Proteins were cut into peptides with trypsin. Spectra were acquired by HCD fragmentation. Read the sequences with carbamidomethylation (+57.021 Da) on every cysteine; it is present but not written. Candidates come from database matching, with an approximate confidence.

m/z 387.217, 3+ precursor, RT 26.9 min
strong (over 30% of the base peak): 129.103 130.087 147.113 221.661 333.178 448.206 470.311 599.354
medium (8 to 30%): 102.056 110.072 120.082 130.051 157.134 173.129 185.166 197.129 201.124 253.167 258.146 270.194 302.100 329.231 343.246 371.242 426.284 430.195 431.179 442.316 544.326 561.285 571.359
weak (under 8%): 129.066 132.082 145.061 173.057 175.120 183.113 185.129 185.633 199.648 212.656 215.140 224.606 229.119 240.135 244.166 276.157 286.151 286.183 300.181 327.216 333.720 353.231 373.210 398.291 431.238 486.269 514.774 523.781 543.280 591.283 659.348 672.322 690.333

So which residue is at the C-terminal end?
K (lysine).

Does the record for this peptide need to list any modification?
Yes. What should be reported: deamidation on N7.

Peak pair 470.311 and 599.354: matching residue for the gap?
Gap of 129.043 observed, consistent with residue mass 129.043 for glutamate (E).

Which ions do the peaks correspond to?
147.113 is y1 | 276.157 is y2 | 333.178 is y3 | 448.206 is y4 | 224.606 is y4 2+ | 561.285 is y5 | 690.333 is y6 | 523.781 is y9 2+ | 270.194 is b2 | 371.242 is b3 | 470.311 is b4 | 599.354 is b5 | 300.181 is b5 2+ | 129.103 is y1-H2O | 130.087 is y1-NH3 | 258.146 is y2-H2O | 430.195 is y4-H2O | 431.179 is y4-NH3 | 543.280 is y5-H2O | 672.322 is y6-H2O | 514.774 is y9-H2O 2+ | 253.167 is b2-NH3 | 353.231 is b3-H2O | 343.246 is a3 | 442.316 is a4 | 571.359 is a5 | 145.061 is internal N(deam)G-CO | 173.057 is internal N(deam)G | 173.129 is internal TV-CO | 183.113 is internal TV-H2O | 201.124 is internal TV | 229.119 is internal VE | 302.100 is internal N(deam)GE | 486.269 is internal RTVE | 102.056 is imm. E

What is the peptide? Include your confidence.
1. IRTVEIN(deam)GEK, probability 99%

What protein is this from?
Ras-related protein Rab-35 (RAB35, Q15286), residues 47 to 56.

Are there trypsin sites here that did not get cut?
The enzyme failed to cut after R2, giving a count of 1.

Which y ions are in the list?
y1, y2, y3, y4, y5, y6 and y9.